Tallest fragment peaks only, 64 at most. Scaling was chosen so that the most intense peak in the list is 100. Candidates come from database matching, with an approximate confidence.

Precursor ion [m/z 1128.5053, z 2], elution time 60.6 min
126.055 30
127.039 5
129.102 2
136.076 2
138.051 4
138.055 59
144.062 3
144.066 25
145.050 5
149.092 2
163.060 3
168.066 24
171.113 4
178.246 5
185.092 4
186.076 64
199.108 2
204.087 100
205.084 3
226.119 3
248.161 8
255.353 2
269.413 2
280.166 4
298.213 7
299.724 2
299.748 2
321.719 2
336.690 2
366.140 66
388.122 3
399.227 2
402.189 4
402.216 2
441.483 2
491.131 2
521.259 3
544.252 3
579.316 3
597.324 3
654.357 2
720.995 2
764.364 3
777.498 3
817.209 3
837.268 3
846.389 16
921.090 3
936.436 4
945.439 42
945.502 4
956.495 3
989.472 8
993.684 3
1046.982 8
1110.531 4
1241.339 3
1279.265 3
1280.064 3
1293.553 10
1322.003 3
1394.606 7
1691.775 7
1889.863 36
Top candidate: PGPDPTPSLTGSC(cam)PQGWASDTK
Estimated confidence: good, 85%
Close rivals: another sequence or form [speculative, 15%]
PTMs: carbamidomethylation on C13
Molecular formula: C96H146N26O35S
Theoretical neutral mass: 2255.0165 Da
Precursor error: -9.0 ppm
Backbone bonds with an ion: 8 of 21
Protein match: C-type mannose receptor 2 (MRC2, Q9UBG0)
Location: 657-678
Organism: Homo sapiens
Neutral mass: 2254.996 Da
Specificity: one end was not made by the enzyme
Stretches of unproven order: P1-D4, P5-T6, P7-L9, G11-C13, P14-Q15, G16-W17, A18-D20, T21-K22
Marked peaks: 248.161 y2 | 521.259 y5 | 764.364 y7 | 989.472 y9 | 1293.553 y12 | 1394.606 y13 | 1691.775 y16 | 846.389 y16^2+ | 1889.863 y18 | 945.439 y18^2+ | 129.102 y1-18 | 936.436 y18-18^2+ | 399.227 int. TPSL | 597.324 int. PTPSLT

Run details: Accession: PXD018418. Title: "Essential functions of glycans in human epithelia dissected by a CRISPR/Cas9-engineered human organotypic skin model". The sample material stems from Homo sapiens. Cell lysis in RapiGest, reduction/alkylation, trypsin/chymotrypsin/Glu-C digestion, C18 cleanup, neuraminidase, Jacalin LWAC enrichment of O-GalNAc glycopeptides, high-pH reversed-phase fractionation; Orbitrap Fusion Lumos with ETD/HCD. Sample details: run type: fraction series; strain: N/TERT-1 keratinocytes; material: cells; medium: Keratinocyte Serum-free Medium; extract: Jacalin LWAC O-GalNAc glycopeptide enrichment after neuraminidase; fraction: high pH fraction 3. The protein sample was treated with trypsin for digestion. Acquisition was done on Orbitrap Fusion Lumos.